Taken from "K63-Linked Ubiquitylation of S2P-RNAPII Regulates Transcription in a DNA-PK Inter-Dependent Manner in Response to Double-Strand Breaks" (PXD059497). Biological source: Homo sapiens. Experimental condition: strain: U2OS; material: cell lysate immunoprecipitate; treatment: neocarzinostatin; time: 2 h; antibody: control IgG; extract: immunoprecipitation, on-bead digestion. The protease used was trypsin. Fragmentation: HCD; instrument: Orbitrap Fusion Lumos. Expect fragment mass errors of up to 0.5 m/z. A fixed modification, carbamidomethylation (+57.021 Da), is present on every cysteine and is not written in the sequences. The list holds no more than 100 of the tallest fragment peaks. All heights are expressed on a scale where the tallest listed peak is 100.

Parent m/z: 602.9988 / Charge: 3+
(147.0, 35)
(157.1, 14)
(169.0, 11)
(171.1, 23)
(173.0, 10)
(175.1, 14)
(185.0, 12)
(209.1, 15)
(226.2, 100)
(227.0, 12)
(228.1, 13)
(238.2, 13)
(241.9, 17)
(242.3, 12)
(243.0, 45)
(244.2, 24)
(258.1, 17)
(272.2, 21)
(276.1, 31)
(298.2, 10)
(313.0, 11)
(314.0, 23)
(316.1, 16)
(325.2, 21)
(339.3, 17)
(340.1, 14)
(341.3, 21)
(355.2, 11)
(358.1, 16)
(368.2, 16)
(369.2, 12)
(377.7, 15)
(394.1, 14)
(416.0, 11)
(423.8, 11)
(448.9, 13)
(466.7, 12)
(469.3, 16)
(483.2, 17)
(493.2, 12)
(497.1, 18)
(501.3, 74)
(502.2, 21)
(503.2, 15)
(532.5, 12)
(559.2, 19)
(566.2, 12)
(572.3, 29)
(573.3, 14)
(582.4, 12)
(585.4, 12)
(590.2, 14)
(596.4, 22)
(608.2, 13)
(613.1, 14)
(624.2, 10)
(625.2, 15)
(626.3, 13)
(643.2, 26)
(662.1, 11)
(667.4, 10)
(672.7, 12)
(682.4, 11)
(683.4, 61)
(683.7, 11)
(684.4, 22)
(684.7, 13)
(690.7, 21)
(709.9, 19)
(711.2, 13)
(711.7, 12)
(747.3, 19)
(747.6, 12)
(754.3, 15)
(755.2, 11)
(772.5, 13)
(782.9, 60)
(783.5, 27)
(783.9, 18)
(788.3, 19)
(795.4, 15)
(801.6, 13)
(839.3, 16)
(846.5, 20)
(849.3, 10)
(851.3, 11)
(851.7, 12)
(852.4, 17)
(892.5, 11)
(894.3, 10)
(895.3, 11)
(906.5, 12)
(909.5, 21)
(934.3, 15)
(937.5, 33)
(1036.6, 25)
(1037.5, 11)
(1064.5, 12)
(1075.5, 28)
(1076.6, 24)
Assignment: NQAIRQPEVQAAPKEK, 99%
Modifications: none
Elemental formula: C77H131N25O25
Precursor mass error: -0.1 ppm
Matched intensity: 31%
Bond coverage: 12 of 15
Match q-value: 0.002
Protein: Coiled-coil domain-containing protein 137 (CCDC137, Q6PK04)
Protein positions: 142-157
Order not fixed by the main ion series: N1-Q2, P7-E8, P13-K14
Fragment annotation: 147.0 y(1), 243.0 b(2), 276.1 y(2), 314.0 b(3), 469.3 b(8)^2+, 501.3 y(4), 502.2 y(4) M+1, 572.3 y(5), 573.3 y(5) M+1, 613.1 y(11)^2+, 643.2 y(6), 683.4 a(6), 690.7 y(12)^2+, 711.2 b(6), 747.3 y(13)^2+, 782.9 y(14)^2+, 937.5 b(8), 1036.6 b(9), 1037.5 b(9) M+1